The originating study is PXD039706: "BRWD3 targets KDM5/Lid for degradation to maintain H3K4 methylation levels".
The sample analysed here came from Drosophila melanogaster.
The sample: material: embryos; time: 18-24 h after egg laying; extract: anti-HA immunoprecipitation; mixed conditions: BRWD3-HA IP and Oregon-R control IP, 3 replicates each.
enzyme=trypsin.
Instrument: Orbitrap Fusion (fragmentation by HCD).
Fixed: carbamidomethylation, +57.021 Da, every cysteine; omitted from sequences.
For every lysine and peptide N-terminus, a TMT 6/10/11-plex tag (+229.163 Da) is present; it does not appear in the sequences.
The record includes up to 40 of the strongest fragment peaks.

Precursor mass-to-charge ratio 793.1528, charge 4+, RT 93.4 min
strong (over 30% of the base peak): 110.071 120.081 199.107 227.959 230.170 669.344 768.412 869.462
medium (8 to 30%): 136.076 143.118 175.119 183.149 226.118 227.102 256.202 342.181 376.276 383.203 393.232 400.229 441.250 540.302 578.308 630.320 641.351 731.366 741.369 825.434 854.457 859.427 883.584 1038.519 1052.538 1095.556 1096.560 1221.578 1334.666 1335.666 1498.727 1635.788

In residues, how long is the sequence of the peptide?
24 residues in total.

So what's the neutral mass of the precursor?
Neutral mass: 3168.582 Da; formula: (m/z − 1.00728) × 4.

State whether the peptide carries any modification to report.
Nope.

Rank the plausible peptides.
YFEVTPEPPFVHYINTFQTTEPQR (99%)

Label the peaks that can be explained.
- y1+, 175.119
- y3+, 400.229
- y5+, 630.320
- y6+, 731.366
- y7+, 859.427
- y10+, 1221.578
- y11+, 1334.666
- b1+, 393.232
- b2+, 540.302
- b3+, 669.344
- b4+, 768.412
- b5+, 869.462
- b7+, 1095.556
- y3-NH3+, 383.203
- a3+, 641.351
- int(TP), 199.107
- int(PQ), 226.118
- int(PE), 227.102
- int(PPF), 342.181
- int(PPFV), 441.250
- int(PPFVH), 578.308
- int(PPFVHY), 741.369
- imm H, 110.071
- imm F, 120.081
- imm Y, 136.076
- tag ion, 230.170
- b7+ M+1, 1096.560
- y11+ M+1, 1335.666

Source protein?
Coronin (coro, A0A0B4KEJ7), residues 291 to 314.

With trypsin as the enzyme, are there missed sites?
No site was missed.